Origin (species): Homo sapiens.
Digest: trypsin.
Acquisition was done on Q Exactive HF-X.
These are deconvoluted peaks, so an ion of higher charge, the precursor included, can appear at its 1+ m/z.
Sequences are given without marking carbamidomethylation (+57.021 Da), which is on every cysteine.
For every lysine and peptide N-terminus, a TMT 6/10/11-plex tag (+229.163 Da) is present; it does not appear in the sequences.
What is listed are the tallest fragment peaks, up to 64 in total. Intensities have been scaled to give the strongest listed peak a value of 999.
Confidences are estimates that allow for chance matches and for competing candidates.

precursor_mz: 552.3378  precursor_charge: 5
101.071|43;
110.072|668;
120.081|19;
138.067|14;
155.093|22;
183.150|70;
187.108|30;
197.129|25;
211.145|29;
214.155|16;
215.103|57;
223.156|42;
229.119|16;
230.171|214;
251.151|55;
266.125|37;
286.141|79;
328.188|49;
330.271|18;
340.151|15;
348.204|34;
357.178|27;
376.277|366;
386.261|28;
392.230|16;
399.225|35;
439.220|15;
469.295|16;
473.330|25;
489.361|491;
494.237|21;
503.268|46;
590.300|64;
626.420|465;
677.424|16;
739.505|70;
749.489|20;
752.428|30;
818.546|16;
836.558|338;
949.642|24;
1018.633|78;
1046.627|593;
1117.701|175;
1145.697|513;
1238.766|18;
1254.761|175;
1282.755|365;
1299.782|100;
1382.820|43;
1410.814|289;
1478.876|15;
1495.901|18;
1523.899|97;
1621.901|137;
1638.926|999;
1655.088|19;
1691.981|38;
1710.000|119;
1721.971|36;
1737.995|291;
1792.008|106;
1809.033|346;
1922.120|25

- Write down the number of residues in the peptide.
  Its length is 19 residues.

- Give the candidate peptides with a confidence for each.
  {"SGESVKVHQLDVAIPLHLK": "99%"}

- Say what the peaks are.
  imm(Q) 101.07 | imm(H) 110.07 | int. IP-CO 183.15 | int. SV 187.11 | int. IP 211.15 | int. DV 215.10 | int. LH-CO 223.16 | int. LD 229.12 | tag ion 230.17 | int. LH 251.15 | int. HQ 266.13 | int. DVA 286.14 | int. LDV 328.19 | int. PLH 348.20 | int. QLD 357.18 | y1 376.28 | int. LDVA 399.23 | y2 489.36 | int. HQLD 494.24 | b3 503.27 | b4 590.30 | y3 626.42 | y4 739.51 | y5 836.56 | y6 949.64 | a6 1018.63 | b6 1046.63 | a7 1117.70 | b7 1145.70 | a8 1254.76 | b8 1282.76 | a9 1382.82 | b9 1410.81 | a10 1495.90 | b10 1523.90 | b11-NH3 1621.90 | b11 1638.93 | a12 1710.00 | b12 1738.00 | b13-NH3 1792.01 | b13 1809.03 | b14 1922.12

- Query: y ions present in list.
  y1, y2, y3, y4, y5 and y6.

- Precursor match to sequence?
  theoretical_mz=552.3377; error=+0.2 ppm.

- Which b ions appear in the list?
  b3, b4, b6, b7, b8, b9, b10, b11, b12, b13 and b14.